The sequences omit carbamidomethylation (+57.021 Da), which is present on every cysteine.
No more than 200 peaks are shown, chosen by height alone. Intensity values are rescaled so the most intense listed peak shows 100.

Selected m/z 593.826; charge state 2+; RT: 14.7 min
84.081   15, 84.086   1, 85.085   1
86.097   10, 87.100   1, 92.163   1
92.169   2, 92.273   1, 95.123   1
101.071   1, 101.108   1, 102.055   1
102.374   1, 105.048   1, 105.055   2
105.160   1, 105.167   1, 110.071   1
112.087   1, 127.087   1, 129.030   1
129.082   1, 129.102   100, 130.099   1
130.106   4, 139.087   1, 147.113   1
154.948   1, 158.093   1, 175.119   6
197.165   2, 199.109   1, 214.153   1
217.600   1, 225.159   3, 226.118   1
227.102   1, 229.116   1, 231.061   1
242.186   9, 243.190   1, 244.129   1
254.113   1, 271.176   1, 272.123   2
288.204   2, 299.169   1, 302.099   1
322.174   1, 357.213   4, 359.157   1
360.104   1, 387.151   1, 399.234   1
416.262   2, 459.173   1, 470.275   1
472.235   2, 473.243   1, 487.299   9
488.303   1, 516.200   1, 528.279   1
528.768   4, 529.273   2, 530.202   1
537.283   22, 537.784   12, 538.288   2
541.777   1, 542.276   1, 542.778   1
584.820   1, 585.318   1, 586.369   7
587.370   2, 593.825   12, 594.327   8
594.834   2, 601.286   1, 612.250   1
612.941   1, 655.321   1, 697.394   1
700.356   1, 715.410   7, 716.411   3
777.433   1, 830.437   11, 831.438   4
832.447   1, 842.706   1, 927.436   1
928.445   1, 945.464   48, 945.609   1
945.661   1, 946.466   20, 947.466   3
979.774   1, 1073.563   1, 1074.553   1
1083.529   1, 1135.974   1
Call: LKDDEVAQLR
Assignment confidence: 99%
Modified residues: none | Chemical formula: C50H87N15O18 | Share of listed intensity explained: 65% | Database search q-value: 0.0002 | Organism: Mus musculus | Precursor neutral mass: 1185.637 Da | Residues whose order the peaks leave open: none
Identified fragments:
945.464,y8
537.283,y9^2
946.466,y8+i
84.081,Imm-K-NH3
537.784,y9^2+i
593.825,parent^2
830.437,y7
86.097,Imm-L/I
242.186,b2
487.299,y4
594.327,parent^2+i
715.410,y6
586.369,y5
175.119,y1
831.438,y7+i
357.213,b3
528.768,y9-NH3^2
716.411,y6+i
225.159,b2-NH3
947.466,y8+2i
288.204,y2
587.370,y5+i
416.262,y3
472.235,b4
594.834,parent^2+2i
538.288,y9^2+2i
529.273,y9-NH3^2+i
244.129,int(KD)
359.157,int(KDD)
488.303,y4+i
360.104,int(DDE)
928.445,y8-NH3
158.093,y1-NH3
101.108,Imm-K
243.190,b2+i
584.820,parent-H2O^2
700.356,b6
697.394,y6-H2O
271.176,y2-NH3
470.275,y4-NH3
528.279,y9-H2O^2
399.234,y3-NH3
231.061,int(DD)
459.173,int(DDEV)
112.087,Imm-R-NH3
473.243,b4+i
585.318,parent-H2O^2+i
832.447,y7+2i
601.286,b5
1073.563,y9
101.071,Imm-Q
299.169,int(VAQ)
229.116,int(EV)
102.055,Imm-E
87.100,Imm-L/I+i
85.085,Imm-K-NH3+i

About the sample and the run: The biological source of the sample is Mus musculus. Sample conditions: material: brain tryptic digest; dose: 500 ng peptide injected. Protease: trypsin. Tandem mass spectra were obtained on Q Exactive by means of HCD fragmentation.